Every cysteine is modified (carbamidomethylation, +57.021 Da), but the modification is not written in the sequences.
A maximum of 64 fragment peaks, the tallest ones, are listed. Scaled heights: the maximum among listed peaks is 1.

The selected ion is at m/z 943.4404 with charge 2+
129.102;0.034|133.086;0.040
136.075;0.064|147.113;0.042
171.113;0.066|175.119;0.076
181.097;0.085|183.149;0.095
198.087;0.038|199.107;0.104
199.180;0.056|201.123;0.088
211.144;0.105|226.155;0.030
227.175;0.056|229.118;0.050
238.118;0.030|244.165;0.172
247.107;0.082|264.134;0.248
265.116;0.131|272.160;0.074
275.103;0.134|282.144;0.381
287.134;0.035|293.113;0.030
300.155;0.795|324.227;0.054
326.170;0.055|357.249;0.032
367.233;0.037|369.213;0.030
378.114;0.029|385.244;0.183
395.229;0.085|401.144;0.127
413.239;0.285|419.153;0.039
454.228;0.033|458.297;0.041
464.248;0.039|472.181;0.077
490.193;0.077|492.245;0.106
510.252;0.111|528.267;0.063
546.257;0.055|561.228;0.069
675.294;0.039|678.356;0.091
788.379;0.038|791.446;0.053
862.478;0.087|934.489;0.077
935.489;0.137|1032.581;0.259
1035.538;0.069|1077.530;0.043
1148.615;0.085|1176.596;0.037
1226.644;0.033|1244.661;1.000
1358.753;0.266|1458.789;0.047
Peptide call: EYGSAAMVDMMLETLPK
Reliability: strong, 90%
Theoretical neutral mass: 1884.8671 Da
Mass error: -0.5 ppm
Share of listed intensity explained: 14%
Bond coverage: 7 of 16
Peak annotations: 147.113 (y1), 244.165 (y2), 357.249 (y3), 458.297 (y4), 1077.530 (y9), 1176.596 (y10), 293.113 (b2), 129.102 (y1-H2O), 226.155 (y2-H2O), 788.379 (y15-H2O^2), 275.103 (b2-H2O), 419.153 (b4-H2O), 490.193 (b5-H2O), 561.228 (b6-H2O), 265.116 (a2), 136.075 (Y immonium)

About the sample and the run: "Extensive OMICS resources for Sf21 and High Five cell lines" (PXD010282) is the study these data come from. Organisms in this study: Spodoptera frugiperda and Trichoplusia ni. Sample details: strain: Sf21; material: cells; extract: tryptic peptides, high pH reversed-phase prefractionated; method: MaxQuant Andromeda peak list, HCD FTMS. The proteins had been digested by trypsin. Fragment m/z values are singly charged equivalents where a charge could be assigned, and as recorded otherwise.